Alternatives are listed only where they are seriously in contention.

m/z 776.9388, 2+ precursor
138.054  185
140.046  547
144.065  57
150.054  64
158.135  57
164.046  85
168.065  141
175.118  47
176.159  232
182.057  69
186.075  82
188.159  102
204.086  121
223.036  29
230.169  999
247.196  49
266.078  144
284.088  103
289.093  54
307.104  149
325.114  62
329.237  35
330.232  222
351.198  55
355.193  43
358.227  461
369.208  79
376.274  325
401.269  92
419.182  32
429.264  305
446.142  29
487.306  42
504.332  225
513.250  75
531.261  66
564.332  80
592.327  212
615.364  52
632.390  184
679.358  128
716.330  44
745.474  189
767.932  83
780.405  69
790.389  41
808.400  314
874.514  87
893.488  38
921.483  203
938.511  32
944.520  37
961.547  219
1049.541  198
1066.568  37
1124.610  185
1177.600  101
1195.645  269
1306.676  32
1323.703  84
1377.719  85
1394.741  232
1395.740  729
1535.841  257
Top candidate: [+229.1629]-QAYSELQQK[+229.1629] (secure, 99%)
Formula: C63[13C]8H115N15[15N]2O21
Theoretical neutral mass: 1551.8663 Da
Explained intensity: 55%
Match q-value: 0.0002
From protein: Stress-70 protein, mitochondrial (NEMVEDRAFT_v1g86017, A7RLN7)
Neutral mass: 1551.863 Da
Residues the ladder does not order: none
Interpreted peaks:
- 230.169: tag ion
- 330.232: a1
- 358.227: b1
- 376.274: y1
- 401.269: a2
- 429.264: b2
- 487.306: y2-NH3
- 504.332: y2
- 564.332: a3
- 592.327: b3
- 615.364: y3-NH3
- 632.390: y3
- 679.358: b4
- 745.474: y4
- 767.932: precursor-H2O++
- 780.405: a5
- 790.389: b5-H2O
- 808.400: b5
- 874.514: y5
- 893.488: a6
- 921.483: b6
- 944.520: y6-NH3
- 961.547: y6
- 1049.541: b7
- 1124.610: y7
- 1177.600: b8
- 1195.645: y8

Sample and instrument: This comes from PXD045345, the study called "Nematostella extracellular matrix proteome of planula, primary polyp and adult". The sample under study is from Nematostella vectensis. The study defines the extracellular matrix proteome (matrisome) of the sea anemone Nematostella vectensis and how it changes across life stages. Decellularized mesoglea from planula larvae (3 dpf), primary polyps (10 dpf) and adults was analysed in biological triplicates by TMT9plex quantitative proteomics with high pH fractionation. Conditions of this sample: material: decellularized mesoglea (extracellular matrix). Proteins were digested with trypsin. MS instrument: Q Exactive.